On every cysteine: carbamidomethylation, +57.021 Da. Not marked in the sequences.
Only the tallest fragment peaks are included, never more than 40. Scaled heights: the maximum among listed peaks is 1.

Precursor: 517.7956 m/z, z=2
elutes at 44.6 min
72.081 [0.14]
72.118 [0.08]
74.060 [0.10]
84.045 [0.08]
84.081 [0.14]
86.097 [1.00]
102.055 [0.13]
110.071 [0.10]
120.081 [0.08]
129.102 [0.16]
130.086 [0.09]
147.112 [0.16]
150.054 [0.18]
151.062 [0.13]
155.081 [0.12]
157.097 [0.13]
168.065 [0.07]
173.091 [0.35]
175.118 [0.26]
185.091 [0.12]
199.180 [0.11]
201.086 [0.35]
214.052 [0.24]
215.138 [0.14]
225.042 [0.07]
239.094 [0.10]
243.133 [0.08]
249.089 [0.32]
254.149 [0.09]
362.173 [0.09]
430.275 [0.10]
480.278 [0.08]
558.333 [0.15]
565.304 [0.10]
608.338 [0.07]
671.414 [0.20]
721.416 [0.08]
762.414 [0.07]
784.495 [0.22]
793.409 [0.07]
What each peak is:
- 147.112: y1 +K
- 480.278: y4 +YAV
- 608.338: y5 +Q
- 721.416: y6 +I
- 201.086: b2 +AE
- 129.102: y1-18
- 130.086: y1-17
- 173.091: a2
- 72.081: V immonium
- 84.045: E-18 immonium
- 84.081: K-17 immonium
- 86.097: L/I immonium
- 102.055: E immonium
Suggested sequence: AELIQYAVK
Probability correct: 99%
Runners-up: -
Chemical formula: C48H79N11O14; Precursor error: -4.0 ppm; Matched intensity: 45%; Bonds covered: 5 of 8; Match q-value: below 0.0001; Protein: Glutathionylspermidine synthase pre-ATP-grasp-like domain-containing protein (NITMOv2_4077, A0A0K2GHR0); Taxon: Nitrospira moscoviensis; Neutral mass: 1033.577 Da; Order not fixed by the main ion series: A1-E2, Y6-V8

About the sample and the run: Taxon: Nitrospira moscoviensis. Recorded for this sample: run type: fraction series; strain: M-1; genome: NZ_CP011801.1; material: cells; medium: NOB mineral salts medium with nitrite; setting: membrane bioreactor, steady state; extract: soluble protein fraction, high pH reversed-phase fractionated; fraction: high pH fraction 8. Cleavage enzyme: trypsin. MS used: Q Exactive.